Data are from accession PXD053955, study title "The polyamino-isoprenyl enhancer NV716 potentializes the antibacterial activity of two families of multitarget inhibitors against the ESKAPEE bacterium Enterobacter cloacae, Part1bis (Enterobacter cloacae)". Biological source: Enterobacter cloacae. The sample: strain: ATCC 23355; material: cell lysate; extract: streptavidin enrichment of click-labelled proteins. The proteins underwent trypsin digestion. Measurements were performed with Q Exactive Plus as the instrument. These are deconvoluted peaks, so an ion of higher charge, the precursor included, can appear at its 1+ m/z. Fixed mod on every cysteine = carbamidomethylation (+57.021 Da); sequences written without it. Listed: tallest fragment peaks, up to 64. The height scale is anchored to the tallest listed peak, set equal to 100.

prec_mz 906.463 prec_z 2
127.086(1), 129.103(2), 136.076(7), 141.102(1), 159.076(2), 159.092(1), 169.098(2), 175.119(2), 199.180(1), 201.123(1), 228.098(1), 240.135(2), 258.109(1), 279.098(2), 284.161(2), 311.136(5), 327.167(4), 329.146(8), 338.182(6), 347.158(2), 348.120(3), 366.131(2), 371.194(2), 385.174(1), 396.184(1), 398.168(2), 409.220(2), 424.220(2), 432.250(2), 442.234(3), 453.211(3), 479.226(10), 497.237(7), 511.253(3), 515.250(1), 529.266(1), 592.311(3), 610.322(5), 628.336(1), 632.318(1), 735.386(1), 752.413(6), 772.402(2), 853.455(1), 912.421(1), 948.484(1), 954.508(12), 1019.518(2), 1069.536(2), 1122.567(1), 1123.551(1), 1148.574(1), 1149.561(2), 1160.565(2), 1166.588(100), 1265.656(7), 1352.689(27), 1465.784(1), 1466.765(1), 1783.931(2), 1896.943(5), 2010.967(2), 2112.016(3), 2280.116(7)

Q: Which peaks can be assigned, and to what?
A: b2 at 159.076, internal-IS at 201.123, b3-18 at 228.098, internal-SVP at 284.161, b4-18 at 329.146, b4 at 347.158, y3 at 409.220, b5-18 at 442.234, b6-18 at 529.266, b7-18 at 628.336, y6-17 at 735.386, y6 at 752.413, y7 at 853.455, y8 at 954.508, y9 at 1069.536, y10-18 at 1148.574, y10-17 at 1149.561, y10 at 1166.588, y11 at 1265.656, y12 at 1352.689, y13 at 1465.784, y13+i at 1466.765

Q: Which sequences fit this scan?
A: ASSTISVPDTTPFVSRF - 99%